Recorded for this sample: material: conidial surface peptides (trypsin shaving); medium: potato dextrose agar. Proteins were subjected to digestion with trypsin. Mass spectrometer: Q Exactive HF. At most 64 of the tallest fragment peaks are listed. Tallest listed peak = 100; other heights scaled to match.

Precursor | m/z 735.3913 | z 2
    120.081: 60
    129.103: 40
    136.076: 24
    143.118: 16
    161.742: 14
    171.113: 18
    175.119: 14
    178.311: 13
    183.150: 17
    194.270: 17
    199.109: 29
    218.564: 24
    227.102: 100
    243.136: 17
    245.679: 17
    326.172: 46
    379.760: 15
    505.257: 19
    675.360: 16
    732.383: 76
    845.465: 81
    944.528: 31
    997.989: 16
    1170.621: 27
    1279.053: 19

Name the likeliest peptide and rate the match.
LGEPEVLGGLGAAMR 99%

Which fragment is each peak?
845.465 = y9; 732.383 = y8; 326.172 = int(PEV); 944.528 = y10; 1170.621 = y12; 505.257 = y5; 171.113 = b2; 675.360 = y7; 143.118 = a2; 175.119 = y1

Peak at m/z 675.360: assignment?
The signal at m/z 675.360 is annotated y7: the last 7 residues (GLGAAMR), charge 1+.